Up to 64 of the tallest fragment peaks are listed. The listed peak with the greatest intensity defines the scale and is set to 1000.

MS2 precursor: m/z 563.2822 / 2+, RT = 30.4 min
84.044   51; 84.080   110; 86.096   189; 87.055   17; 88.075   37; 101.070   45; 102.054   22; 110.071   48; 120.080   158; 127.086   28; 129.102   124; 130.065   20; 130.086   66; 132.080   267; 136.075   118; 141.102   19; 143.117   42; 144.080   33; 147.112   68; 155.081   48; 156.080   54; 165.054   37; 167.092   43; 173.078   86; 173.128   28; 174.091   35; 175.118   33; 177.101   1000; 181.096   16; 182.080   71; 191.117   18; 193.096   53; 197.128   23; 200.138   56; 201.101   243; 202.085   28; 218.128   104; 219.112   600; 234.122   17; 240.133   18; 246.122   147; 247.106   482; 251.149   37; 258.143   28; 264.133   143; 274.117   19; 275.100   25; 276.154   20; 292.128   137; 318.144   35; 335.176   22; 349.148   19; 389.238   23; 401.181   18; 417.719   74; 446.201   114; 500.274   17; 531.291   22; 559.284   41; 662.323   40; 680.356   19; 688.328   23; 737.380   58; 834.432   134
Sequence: [Carbamidomethyl]-FSPGYQIEK (moderate)
Observed mass: 1124.550 Da
Fragment annotation:
177.10,a1+
86.10,imm(L/I)
120.08,imm(F)
264.13,a2+
292.13,b2+
834.43,y7+
129.10,y1-H2O+
136.08,imm(Y)
446.20,b4+
84.08,imm(K-NH3)
417.72,y7++
147.11,y1+
130.09,y1-NH3+
737.38,y6+
84.04,imm(E-H2O)
155.08,internal-PG
101.07,imm(Q)
559.28,internal-PGYQI
318.14,internal-PGY
127.09,internal-PG-CO
258.14,y2-H2O+
688.33,internal-PGYQIE
389.24,y3+
102.05,imm(E)
276.15,y2+
274.12,b2-H2O+
349.15,internal-GYQ
680.36,y5+
500.27,y4-NH3+

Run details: Runs compare knockout and wild-type samples across two acquisition batches. The later batch pairs liver and lung samples from individual knockout and wild-type animals; the earlier batch splits samples into H and L groups. Proteins were digested with trypsin. The peptide ions were fragmented by HCD.